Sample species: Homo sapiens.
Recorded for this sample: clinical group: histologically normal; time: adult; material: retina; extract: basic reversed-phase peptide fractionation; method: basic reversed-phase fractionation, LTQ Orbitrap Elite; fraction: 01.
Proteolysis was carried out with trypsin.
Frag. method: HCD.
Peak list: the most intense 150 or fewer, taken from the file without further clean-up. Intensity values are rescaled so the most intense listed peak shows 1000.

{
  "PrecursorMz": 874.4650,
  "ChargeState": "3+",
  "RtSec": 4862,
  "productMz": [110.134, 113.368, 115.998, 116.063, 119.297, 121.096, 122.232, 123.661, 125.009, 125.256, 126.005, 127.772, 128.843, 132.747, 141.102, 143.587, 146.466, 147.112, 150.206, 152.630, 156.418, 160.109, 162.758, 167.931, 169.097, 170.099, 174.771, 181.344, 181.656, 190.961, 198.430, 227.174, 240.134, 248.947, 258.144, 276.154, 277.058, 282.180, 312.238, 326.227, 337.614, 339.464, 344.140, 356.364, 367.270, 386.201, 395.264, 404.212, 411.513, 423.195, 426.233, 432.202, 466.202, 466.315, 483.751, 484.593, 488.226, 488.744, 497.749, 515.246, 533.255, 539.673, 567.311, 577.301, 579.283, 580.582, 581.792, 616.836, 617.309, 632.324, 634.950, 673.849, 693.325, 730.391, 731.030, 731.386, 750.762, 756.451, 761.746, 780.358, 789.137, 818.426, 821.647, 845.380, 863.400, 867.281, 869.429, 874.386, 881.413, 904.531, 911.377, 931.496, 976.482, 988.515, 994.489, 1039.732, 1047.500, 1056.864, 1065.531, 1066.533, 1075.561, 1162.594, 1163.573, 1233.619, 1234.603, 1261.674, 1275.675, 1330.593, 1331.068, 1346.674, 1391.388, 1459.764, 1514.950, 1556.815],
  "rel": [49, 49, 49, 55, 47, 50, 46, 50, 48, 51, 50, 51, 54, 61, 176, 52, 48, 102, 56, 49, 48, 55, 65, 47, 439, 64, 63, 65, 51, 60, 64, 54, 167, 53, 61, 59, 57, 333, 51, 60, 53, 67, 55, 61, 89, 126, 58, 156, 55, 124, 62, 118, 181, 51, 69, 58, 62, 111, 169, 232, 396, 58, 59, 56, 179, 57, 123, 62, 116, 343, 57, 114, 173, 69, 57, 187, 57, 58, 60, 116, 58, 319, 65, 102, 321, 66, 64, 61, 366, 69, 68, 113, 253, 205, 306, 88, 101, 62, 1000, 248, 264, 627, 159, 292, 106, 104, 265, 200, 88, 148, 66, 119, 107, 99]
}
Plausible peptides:
- (+43.01)-AVDHINSTIAPALISSGLSVVEQEK 0.99
Modified residues: carbamylation on the N-terminus
Formula: C113H189N31O40
Monoisotopic mass: 2620.3708 Da
Error: +0.9 ppm
From protein: Gamma-enolase (ENO2, P09104)
Residues: 65-89
Measured neutral mass: 2620.373 Da
Order not fixed by the main ion series: A1-H4
Ion assignments:
- 1065.531: b10
- 1162.594: b11
- 169.097: internal AP
- 533.255: y4
- 881.413: b8
- 632.324: y5
- 282.180: internal IAP
- 863.400: b8-H2O
- 818.426: y7
- 994.489: b9
- 1233.619: b12
- 1275.675: y12
- 1075.561: y10
- 976.482: b9-H2O
- 1066.533: b10 iso1
- 515.246: y4-H2O
- 988.515: y9
- 731.386: y6
- 466.202: b4
- 579.283: b5
- 141.102: internal AP-CO
- 693.325: b6
- 497.749: b9 2+
- 240.134: internal APA
- 404.212: y3
- 1346.674: b13
- 386.201: y3-H2O
- 581.792: b11 2+
- 1459.764: b14
- 432.202: b8-H2O 2+
- 780.358: b7
- 617.309: b12 2+
- 673.849: b13 2+
- 931.496: y8
- 488.744: b9-H2O 2+
- 147.112: y1
- 1047.500: b10-H2O
- 1556.815: y15
- 730.391: b14 2+
- 170.099: internal AP iso1
- 258.144: y2-H2O
- 276.154: y2
- 395.264: internal PALI
- 227.174: internal LI